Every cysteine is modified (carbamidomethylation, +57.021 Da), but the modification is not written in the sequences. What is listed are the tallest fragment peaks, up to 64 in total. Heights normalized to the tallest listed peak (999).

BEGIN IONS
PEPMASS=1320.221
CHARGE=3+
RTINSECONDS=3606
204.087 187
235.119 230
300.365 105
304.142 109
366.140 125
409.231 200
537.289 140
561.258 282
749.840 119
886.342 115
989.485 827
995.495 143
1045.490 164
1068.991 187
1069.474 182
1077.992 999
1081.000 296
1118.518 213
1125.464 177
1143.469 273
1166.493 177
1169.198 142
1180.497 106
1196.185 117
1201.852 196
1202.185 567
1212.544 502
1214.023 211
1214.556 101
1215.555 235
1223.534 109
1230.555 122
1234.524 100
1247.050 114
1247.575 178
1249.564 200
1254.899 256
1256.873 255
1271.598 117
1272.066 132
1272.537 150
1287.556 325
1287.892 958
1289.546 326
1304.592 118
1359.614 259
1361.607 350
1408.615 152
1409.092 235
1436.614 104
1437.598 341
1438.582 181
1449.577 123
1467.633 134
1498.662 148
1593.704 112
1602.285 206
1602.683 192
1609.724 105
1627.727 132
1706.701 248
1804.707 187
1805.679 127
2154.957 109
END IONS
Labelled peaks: y3 at 409.231, y4 at 537.289, y8 at 989.485, y9 at 1118.518, y10 at 1247.575, y11 at 1304.592, y12 at 1361.607, y13 at 1498.662, y13++ at 749.840, y14 at 1627.727, y19 at 2154.957, y19++ at 1077.992, y22++ at 1212.544, y25++ at 1408.615, y33+++ at 1234.524, b10 at 1143.469, b16 at 1804.707, b21++ at 1166.493, y10-NH3 at 1230.555, y14-H2O at 1609.724, y19-H2O++ at 1068.991, y19-NH3++ at 1069.474, y23-H3PO4++ at 1247.050, y25-H3PO4++ at 1359.614, b5-H3PO4 at 561.258, b10-H3PO4 at 1045.490, b10-H2O at 1125.464, b13-H3PO4 at 1437.598, b16-H3PO4 at 1706.701, b27-H3PO4++ at 1436.614, precursor-H3PO4+++ at 1287.556, PH internal at 235.119, precursor-H3PO4+++ iso1 at 1287.892
ID: WAPHS[Phospho]PTASQPQS[Phospho]PGDPTSLEEHGGEEPPEEQPHR
Confidence: 0.85
Theoretical neutral mass: 3957.6269 Da
Backbone bonds with an ion: 13 of 34
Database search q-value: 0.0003
Taxon: Homo sapiens

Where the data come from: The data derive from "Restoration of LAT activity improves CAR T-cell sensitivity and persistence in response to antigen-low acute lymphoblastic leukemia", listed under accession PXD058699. In terms of species, the sample is from Homo sapiens. Experimental condition: strain: Jurkat (CD22BBz CAR clone) co-incubated with NALM6; material: cells; time: 15 min co-incubation; extract: phosphopeptides (TiO2 and Fe-NTA enrichment); fraction: high pH fraction 11. The protease here was trypsin. Instrument used: Q Exactive HF-X. Fragmentation used: HCD.